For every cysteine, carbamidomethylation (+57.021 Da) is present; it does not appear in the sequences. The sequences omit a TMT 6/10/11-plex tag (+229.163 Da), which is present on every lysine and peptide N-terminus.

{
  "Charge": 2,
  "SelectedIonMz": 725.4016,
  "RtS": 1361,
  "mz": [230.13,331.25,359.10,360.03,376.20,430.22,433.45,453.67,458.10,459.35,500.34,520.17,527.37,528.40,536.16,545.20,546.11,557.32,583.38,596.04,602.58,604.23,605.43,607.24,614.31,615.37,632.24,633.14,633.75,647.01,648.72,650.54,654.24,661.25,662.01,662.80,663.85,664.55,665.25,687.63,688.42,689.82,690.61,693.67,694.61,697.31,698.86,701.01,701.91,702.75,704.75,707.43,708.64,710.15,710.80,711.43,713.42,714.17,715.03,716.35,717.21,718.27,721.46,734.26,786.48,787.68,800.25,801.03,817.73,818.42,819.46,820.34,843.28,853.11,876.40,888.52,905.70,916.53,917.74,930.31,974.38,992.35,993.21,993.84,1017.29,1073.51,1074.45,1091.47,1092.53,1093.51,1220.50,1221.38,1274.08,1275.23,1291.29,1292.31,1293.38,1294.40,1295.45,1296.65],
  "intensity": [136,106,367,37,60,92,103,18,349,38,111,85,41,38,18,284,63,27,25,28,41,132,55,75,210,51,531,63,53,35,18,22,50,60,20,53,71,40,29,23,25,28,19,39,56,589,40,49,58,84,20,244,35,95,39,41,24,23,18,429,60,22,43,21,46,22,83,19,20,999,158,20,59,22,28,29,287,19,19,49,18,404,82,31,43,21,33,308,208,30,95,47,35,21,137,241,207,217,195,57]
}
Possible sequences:
- EVSSPGGSSGK	very high, 99%
Mods: only the fixed ones; Theoretical neutral mass: 1448.7877 Da; Error: +0.7 ppm; Share of listed intensity explained: 55%; Bond coverage: 9 of 10; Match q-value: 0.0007; Protein match: 5'-AMP-activated protein kinase subunit gamma-2 (Prkag2, Q91WG5); Residues: 13-23; Observed mass: 1448.789 Da
What each peak is: a1 at 331.25, b1 at 359.10, b1 M+1 at 360.03, y1 at 376.20, a2 at 430.22, y2 at 433.45, b2 at 458.10, y3 at 520.17, b3 at 545.20, b3 M+1 at 546.11, a4 at 604.23, y4 at 607.24, b4-H2O at 614.31, b4-H2O M+1 at 615.37, b4 at 632.24, b4 M+1 at 633.14, b5-H2O at 711.43, precursor-H2O++ at 716.35, b6 at 786.48, y7-H2O at 800.25, y7 at 818.42, y7 M+1 at 819.46, b7 at 843.28, b8 at 930.31, y9-H2O at 974.38, y9 at 992.35, y9 M+1 at 993.21, b9 at 1017.29, y10-H2O at 1073.51, y10 at 1091.47, y10 M+1 at 1092.53

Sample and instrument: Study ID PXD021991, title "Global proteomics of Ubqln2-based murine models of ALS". Organisms in this study: Homo sapiens and Mus musculus. Conditions of this sample: material: hippocampus; tmt channels: Ubqln2 knockout and wild type littermates mixed; method: TMT10-plex SPS-MS3, Orbitrap Fusion; fraction: 12. enzyme=trypsin. Fragmentation: CID. MS2 resolution: low (0.5 m/z tolerance).